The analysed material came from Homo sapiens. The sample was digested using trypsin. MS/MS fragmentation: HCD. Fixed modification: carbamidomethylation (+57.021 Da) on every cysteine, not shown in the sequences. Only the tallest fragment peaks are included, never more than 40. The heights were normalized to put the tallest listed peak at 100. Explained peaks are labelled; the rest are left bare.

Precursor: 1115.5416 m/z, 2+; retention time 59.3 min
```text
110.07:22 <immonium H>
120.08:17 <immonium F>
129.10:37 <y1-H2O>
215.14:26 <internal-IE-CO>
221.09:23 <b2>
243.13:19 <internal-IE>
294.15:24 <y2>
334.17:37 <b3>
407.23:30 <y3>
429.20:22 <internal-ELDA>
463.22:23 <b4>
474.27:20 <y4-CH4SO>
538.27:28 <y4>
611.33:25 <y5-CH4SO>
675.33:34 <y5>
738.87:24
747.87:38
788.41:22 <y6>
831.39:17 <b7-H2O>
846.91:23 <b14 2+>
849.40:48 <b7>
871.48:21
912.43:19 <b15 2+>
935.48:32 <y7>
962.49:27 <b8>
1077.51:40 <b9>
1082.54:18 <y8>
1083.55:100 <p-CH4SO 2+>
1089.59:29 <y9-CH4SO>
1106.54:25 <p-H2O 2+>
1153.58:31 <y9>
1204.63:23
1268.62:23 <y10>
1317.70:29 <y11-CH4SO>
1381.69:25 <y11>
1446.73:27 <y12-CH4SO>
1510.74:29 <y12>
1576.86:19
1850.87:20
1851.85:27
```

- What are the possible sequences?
  #1 GYIEEKELDAFFLHMLM(+15.99)K (confidence 99%)